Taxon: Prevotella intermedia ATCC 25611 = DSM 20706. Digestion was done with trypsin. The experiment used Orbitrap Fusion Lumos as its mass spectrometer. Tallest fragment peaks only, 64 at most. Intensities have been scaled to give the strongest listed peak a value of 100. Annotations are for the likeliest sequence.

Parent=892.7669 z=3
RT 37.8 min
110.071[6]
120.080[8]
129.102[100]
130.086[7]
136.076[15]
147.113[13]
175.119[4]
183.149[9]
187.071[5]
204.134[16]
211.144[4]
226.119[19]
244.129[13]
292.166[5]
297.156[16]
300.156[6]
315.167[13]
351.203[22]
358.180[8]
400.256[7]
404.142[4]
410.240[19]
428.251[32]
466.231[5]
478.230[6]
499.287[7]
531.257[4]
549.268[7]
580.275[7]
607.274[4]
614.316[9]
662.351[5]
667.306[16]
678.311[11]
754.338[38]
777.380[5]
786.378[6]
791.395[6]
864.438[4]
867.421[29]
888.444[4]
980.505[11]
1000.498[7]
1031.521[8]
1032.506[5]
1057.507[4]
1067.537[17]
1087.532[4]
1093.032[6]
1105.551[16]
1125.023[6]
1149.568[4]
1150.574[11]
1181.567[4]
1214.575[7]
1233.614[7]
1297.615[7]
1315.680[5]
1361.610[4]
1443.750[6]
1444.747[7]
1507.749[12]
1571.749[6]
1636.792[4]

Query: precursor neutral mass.
Taking the proton mass 1.00728 off the m/z and then multiplying by 3 gives 2675.279 Da.

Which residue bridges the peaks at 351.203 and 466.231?
The distance between the peaks is 115.028, which fits the residue mass of aspartate (D), 115.027.

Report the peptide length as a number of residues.
The peptide has 24 residues.

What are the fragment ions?
147.11  y1 +K
204.13  y2 +G
351.20  y3 +F
466.23  y4 +D
580.28  y5 +N
667.31  y6 +S
754.34  y7 +S
867.42  y8 +L
980.51  y9 +L
1067.54  y10 +S
1214.58  y11 +M[Oxidation]
1361.61  y12 +M[Oxidation]
1571.75  y14 +PI
786.38  y14++
1125.02  y20++
1181.57  y21++ +I
187.07  b2 +AD
315.17  b3 +K
428.25  b4 +I
499.29  b5 +A
614.32  b6 +D
777.38  b7 +Y
1105.55  b10 +KAE
1315.68  b12 +PI
129.10  y1-H2O
130.09  y1-NH3
1150.57  y11-CH4SO
1297.62  y12-CH4SO
1507.75  y14-CH4SO
1636.79  y15-CH4SO
1093.03  y20-CH4SO++
1149.57  y21-CH4SO++
297.16  b3-H2O
410.24  b4-H2O
888.44  b8-NH3
400.26  a4
183.15  PI-CO internal
211.14  PI internal
244.13  DK internal
292.17  YK internal
300.16  IAD internal
358.18  PIM[Oxidation] internal
404.14  SSND internal
478.23  ADYK internal
120.08  imm F
136.08  imm Y

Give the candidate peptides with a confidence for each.
ADKIADYKAEPIM[Oxidation]M[Oxidation]SLLSSNDFGK 0.99